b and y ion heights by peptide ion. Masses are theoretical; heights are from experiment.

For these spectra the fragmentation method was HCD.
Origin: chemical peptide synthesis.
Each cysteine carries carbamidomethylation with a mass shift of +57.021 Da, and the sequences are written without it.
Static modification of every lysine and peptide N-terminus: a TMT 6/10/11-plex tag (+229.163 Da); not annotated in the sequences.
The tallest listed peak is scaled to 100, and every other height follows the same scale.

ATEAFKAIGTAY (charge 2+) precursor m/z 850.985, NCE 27
182.081	2	y1
253.118	1	y2
301.207	10	b1
402.255	4	b2
411.187	1	y4
524.271	2	y5
531.298	12	b3
553.834	18	b6²⁺
589.353	34	b7²⁺
595.309	1	y6
602.335	9	b4
645.895	97	b8²⁺
674.405	29	b9²⁺
724.929	64	b10²⁺
749.403	6	b5
760.448	100	b11²⁺
952.567	10	y7
1099.635	10	y8
1106.661	5	b6
1170.672	11	y9
1177.698	5	b7
1290.782	3	b8
1299.715	5	y10
1347.804	2	b9
1400.762	11	y11

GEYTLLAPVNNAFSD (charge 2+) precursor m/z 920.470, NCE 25
221.077	4	y2
368.145	6	y3
416.234	2	b2
439.182	1	y4
553.225	1	y5
579.298	3	b3
667.268	3	y6
680.345	6	b4
793.429	16	b5
863.389	36	y8
906.513	43	b6
934.427	11	y9
977.551	100	b7
1047.510	2	y10
1074.603	1	b8
1173.672	9	b9
1287.715	3	b10
1401.758	2	b11
1472.795	3	b12

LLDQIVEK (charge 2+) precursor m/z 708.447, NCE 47
343.254	100	b1
359.239	2	y4²⁺
376.276	51	y1
456.338	24	b2
505.318	25	y2
571.365	92	b3
604.387	18	y3
699.424	39	b4
717.471	5	y4
812.508	10	b5
845.529	3	y5
911.576	3	b6
960.556	2	y6
1073.640	1	y7